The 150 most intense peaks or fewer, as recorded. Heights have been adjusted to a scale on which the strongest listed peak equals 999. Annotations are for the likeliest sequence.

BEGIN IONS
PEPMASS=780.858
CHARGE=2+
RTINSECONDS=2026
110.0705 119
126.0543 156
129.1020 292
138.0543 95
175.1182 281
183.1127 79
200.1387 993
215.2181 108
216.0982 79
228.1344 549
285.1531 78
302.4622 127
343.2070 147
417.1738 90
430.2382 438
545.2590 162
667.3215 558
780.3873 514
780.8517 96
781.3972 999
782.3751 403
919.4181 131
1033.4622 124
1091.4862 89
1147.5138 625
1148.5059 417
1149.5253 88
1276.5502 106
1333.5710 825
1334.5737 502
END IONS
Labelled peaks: y1+ +R at 175.1182, y3+ +PA at 343.2070, y4+ +S at 430.2382, y5+ +D at 545.2590, y8+ +TC[Carbamidomethyl]L at 919.4181, y9+ +N at 1033.4622, y11+ +GG at 1147.5138, y12+ +E at 1276.5502, y13+ +G at 1333.5710, b2+ +NL at 228.1344, b3+ +G at 285.1531, a2+ at 200.1387, precursor++ at 780.8517, int. NT at 216.0982, y13+ 13C at 1334.5737
What it could be:
- NLGEGGNTC[Carbamidomethyl]LDSPAR (confidence 99%)
Modifications: carbamidomethylation on C9
Formula: C61H101N21O25S
Share of listed intensity explained: 55%
Order not shown by the fragments: N1-L2, T8-L10, P13-A14

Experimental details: Sample source (organism): Nasonia vitripennis. The digesting enzyme was trypsin. The instrument used was Q Exactive HF.